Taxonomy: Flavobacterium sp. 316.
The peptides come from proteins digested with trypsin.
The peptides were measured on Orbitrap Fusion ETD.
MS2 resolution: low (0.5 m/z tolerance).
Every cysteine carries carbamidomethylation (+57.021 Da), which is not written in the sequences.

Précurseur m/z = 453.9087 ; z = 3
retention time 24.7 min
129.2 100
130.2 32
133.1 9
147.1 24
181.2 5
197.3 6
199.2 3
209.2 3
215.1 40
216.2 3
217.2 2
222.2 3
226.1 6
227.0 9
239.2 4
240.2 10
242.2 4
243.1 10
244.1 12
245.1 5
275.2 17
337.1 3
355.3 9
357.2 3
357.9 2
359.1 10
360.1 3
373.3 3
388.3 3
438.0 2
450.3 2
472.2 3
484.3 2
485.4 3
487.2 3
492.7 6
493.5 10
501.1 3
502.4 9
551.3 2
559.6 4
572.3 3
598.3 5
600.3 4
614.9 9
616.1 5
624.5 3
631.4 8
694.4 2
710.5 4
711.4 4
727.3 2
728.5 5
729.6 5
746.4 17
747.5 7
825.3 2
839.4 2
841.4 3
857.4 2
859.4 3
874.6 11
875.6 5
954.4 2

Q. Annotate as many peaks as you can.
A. y1 at 147.1, y3 at 388.3, b2 at 244.1, y1-H2O at 129.2, b2-H2O at 226.1, b2-NH3 at 227.0, y2-NH3 or y7-H2O^3 at 243.1

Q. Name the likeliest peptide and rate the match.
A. ENNEEVSAVKLK, probability 0.90

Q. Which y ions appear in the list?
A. y1 and y3.

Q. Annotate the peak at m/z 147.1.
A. Identity of m/z 147.1: y1 - the last residue (K), charge 1+.

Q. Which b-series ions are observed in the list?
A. b2.